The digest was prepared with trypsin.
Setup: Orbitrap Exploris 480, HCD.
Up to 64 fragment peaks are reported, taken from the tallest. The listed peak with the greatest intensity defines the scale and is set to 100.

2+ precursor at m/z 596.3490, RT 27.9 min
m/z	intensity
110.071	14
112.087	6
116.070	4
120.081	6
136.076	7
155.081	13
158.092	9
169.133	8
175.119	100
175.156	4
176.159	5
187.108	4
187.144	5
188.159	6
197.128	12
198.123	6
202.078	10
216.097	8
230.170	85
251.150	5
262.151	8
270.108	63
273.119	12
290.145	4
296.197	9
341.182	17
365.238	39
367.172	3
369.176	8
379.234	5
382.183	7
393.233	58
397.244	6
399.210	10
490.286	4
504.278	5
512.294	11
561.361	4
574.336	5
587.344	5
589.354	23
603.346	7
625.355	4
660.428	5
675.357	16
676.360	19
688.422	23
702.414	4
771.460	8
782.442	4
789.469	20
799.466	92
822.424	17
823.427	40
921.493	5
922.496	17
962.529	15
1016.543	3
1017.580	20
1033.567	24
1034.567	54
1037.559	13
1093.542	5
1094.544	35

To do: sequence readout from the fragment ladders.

With m/z 596.3490 and charge 2+, the precursor has a neutral mass of 1190.683 Da.

For the y series, read from the C-terminus and start from water plus a proton (19.018):
y1 175.119: +156.101 = R
y2 290.145: +115.026 = D
y4 504.278: +214.133 = a gap consistent with L/I + T
y5 603.346: +99.068 = V
y6 702.414: +99.068 = V
y7 799.466: +97.052 = P
The last y ion falls 392.22 short of MH+, which corresponds to Y with the terminal +229.16

b series, N-terminal end first, starting from the mass of a proton (1.007):
b1 393.233: +392.226 = Y with the terminal +229.16
b2 490.286: +97.053 = P
b3 589.354: +99.068 = V
b4 688.422: +99.068 = V
b5 789.469: +101.047 = T
b7 1017.580: +228.111 = a gap consistent with D + L/I, or E + V, or M + P
What remains between the final b ion and the whole peptide (MH+, less water)? 156.10 = R

Joining the ladders at b 789.469 and y 290.145: 113.08 = L/I

The match is (tmt)-YPVVTIDR (calculated mass 1190.686 Da). Note that the steps do not separate L from I.

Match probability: 0.99
Peak assignments:
112.087,imm R-NH3
136.076,imm Y
158.092,y1-NH3
169.133,int PV-CO
175.119,y1
197.128,int PV
230.170,cleaved tag
273.119,y2-NH3
290.145,y2
296.197,int PVV
365.238,a1
393.233,b1
397.244,int PVVT
490.286,b2
504.278,y4
561.361,a3
587.344,p-H2O^2+
589.354,b3
603.346,y5
625.355,int PVVTID
660.428,a4
688.422,b4
702.414,y6
771.460,b5-H2O
782.442,y7-NH3
789.469,b5
799.466,y7
1017.580,b7